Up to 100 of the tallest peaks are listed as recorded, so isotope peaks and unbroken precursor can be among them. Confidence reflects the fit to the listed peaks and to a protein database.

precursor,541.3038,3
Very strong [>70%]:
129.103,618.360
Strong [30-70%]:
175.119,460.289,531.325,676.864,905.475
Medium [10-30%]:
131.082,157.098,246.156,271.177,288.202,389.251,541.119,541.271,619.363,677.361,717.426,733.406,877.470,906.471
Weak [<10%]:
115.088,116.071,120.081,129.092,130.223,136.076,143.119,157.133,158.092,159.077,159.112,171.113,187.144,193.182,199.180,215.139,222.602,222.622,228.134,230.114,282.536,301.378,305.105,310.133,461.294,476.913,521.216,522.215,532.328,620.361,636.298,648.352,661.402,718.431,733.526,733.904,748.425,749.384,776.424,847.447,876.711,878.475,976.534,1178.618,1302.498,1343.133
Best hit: GVIGGIGLSEVSAATIR and a sodium ion in place of a proton (+21.982 Da), position not fixed by the fragments
Probability correct: 0.90
Ion assignments:
* 175.119 = y1
* 288.202 = y2
* 389.251 = y3
* 460.289 = y4
* 531.325 = y5
* 618.360 = y6
* 717.426 = y7
* 648.352 = y13²⁺
* 676.864 = y14²⁺
* 733.406 = y15²⁺
* 157.098 = b2
* 905.475 = b10
* 158.092 = y1-NH3
* 271.177 = y2-NH3
* 129.103 = a2
* 131.082 = int SA-CO
* 143.119 = int IG-CO
* 159.077 = int SA
* 171.113 = int IG
* 187.144 = int TI-CO
* 215.139 = int TI
* 228.134 = int IGG
* 230.114 = int SAA
* 461.294 = y4 13C
* 532.328 = y5 13C
* 619.363 = y6 13C
* 620.361 = y6 13C2
* 677.361 = y14²⁺ 13C
* 718.431 = y7 13C
* 733.904 = y15²⁺ 13C
* 906.471 = b10 13C

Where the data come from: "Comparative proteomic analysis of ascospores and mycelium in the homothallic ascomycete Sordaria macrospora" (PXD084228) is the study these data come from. Sample: Sordaria macrospora. Experimental condition: genotype: wild type; medium: SWG medium. The proteins had been digested by trypsin. Measured on Q Exactive HF (HCD).